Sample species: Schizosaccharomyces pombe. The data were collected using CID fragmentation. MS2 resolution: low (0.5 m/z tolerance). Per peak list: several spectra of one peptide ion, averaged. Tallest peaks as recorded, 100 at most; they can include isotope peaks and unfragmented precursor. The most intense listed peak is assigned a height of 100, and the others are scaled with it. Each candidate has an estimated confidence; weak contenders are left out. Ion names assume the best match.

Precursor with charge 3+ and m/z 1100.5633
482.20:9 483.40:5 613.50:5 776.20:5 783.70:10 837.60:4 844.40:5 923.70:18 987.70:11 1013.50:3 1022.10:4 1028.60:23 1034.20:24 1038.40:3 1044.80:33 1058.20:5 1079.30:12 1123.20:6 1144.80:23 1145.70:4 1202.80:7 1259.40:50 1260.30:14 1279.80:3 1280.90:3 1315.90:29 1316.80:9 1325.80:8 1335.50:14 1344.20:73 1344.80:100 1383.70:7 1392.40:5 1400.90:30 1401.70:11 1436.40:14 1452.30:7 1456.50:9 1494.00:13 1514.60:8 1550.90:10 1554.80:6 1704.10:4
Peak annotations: y7 = 837.60, y11 = 1279.80, y14 = 1550.90, y14++ = 776.20, y15++ = 844.40, y17++ = 923.70, y19++ = 1044.80, y21++ = 1144.80, y23++ = 1259.40, y24++ = 1315.90, y25++ = 1344.20, y26++ = 1400.90, y27++ = 1436.40, y28++ = 1494.00, y29+++ = 1034.20, b6 = 613.50, b8 = 783.70, b13 = 1325.80, b28++ = 1456.50, y25-H2O++ = 1335.50, b5-H2O = 482.20, y11 isotope = 1280.90
Match: TVIDAIGLNDSIIESAHVGDLQSNTSLFDVR
Match confidence: almost certain
Monoisotopic mass: 3298.6681 Da | Intensity explained: 61% | Source protein: Intermembrane lipid transfer protein vps1302 (vps1302, O42926) | Location: 443-473